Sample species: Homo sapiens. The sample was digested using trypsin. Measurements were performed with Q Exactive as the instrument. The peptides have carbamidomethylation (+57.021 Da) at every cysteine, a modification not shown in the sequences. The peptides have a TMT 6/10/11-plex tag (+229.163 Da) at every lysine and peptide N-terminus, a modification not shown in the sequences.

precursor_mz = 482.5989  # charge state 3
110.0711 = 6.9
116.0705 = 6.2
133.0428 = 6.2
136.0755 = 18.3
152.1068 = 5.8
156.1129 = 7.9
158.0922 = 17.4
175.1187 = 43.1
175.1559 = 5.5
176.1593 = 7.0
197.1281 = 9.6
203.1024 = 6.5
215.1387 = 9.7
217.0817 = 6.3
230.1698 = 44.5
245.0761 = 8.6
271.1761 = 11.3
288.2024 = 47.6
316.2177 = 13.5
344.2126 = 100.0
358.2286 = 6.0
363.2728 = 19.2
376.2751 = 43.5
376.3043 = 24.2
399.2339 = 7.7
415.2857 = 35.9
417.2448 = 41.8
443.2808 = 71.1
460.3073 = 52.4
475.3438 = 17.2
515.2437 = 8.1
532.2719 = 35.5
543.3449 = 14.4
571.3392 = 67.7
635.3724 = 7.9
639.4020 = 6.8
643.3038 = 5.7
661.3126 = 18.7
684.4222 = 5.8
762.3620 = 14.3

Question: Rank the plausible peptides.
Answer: NVQLTEN[+0.9840]EIR (confidence 99%)

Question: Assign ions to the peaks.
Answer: 175.1187 [y1 +R], 288.2024 [y2 +I], 417.2448 [y3 +E], 532.2719 [y4 +N[+0.9840]], 661.3126 [y5 +E], 762.3620 [y6 +T], 344.2126 [b1 +N], 443.2808 [b2 +V], 571.3392 [b3 +Q], 684.4222 [b4 +L], 158.0922 [y1-17], 271.1761 [y2-17], 399.2339 [y3-18], 515.2437 [y4-17], 643.3038 [y5-18], 316.2177 [a1], 415.2857 [a2], 543.3449 [a3], 197.1281 [int(LT-18)], 215.1387 [int(LT)], 217.0817 [int(EN[+0.9840]-28)], 245.0761 [int(EN[+0.9840])], 230.1698 [tag ion]

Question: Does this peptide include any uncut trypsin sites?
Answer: No site was missed.

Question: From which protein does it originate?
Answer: Serine/threonine-protein phosphatase PP1-alpha catalytic subunit (PPP1CA, P62136), residues 27 to 36.

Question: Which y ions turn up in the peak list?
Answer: y1, y2, y3, y4, y5 and y6.

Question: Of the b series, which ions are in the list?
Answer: b1, b2, b3 and b4.